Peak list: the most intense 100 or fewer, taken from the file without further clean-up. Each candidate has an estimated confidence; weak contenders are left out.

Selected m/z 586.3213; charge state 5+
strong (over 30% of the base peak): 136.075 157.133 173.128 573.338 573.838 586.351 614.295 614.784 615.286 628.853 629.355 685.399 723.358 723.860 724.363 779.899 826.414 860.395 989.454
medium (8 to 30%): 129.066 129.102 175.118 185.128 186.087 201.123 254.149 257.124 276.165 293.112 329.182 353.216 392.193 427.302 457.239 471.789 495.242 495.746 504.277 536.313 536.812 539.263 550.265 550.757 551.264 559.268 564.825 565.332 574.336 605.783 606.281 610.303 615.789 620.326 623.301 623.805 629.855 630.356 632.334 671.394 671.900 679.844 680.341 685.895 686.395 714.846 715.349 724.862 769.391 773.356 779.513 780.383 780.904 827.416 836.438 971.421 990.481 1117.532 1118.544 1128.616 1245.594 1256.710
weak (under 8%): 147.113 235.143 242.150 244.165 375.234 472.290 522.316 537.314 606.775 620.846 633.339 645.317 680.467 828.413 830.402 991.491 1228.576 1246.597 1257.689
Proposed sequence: KGLKPGVVYEGQLISIQQYGHQEVTR
Reliability: confident
Chemical formula: C131H211N37O39; Calculated mass: 2926.5665 Da; Precursor error: +1.2 ppm; Explained intensity: 68%; Taxon: Homo sapiens; Precursor neutral mass: 2926.570 Da; Specificity: one end was not made by the enzyme
Fragment assignments:
136.075  immonium Y
173.128  internal IS-CO
175.118  y1
186.087  internal GQ
201.123  internal IS
242.150  internal QL
254.149  internal PGV
257.124  internal QQ
276.165  y2
293.112  internal YE
329.182  internal SIQ
353.216  internal PGVV
375.234  y3
427.302  b4
457.239  internal SIQQ
471.789  b9++
472.290  b9++ 13C
495.242  y8++
495.746  y8++ 13C
504.277  y4
536.313  b10++
536.812  b10++ 13C
537.314  b10++ 13C2
550.265  y9-H2O++
550.757  y9-NH3++
551.264  y9-NH3++ 13C
559.268  y9++
564.825  b11++
565.332  b11++ 13C
614.295  y10-H2O++
614.784  y10-NH3++
615.286  y10-NH3++ 13C
615.789  y10-NH3++ 13C2
623.301  y10++
623.805  y10++ 13C
628.853  b12++
629.355  b12++ 13C
629.855  b12++ 13C2
630.356  b12++ 13C3
632.334  y5
633.339  y5 13C
679.844  y11++
680.341  y11++ 13C
685.399  b13++
685.895  b13++ 13C
686.395  b13++ 13C2
714.846  y12-NH3++
715.349  y12-NH3++ 13C
723.358  y12++
723.860  y12++ 13C
724.363  y12++ 13C2
724.862  y12++ 13C3
769.391  y6
779.513  b8
779.899  y13++
826.414  y7
827.416  y7 13C
828.413  y7 13C2
836.438  y14++
1117.532  y9
1118.544  y9 13C
1228.576  y10-NH3
1245.594  y10
1246.597  y10 13C
1256.710  b12

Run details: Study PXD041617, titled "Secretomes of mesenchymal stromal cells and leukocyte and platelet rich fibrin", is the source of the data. The sample under study is from Homo sapiens. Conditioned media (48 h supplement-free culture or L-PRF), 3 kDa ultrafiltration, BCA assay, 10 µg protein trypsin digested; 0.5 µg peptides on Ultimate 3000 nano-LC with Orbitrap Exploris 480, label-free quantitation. Recorded for this sample: material: L-PRF conditioned medium; extract: conditioned medium, 3 kDa ultrafiltration. The protease used was trypsin. Note that fragmentation was by HCD.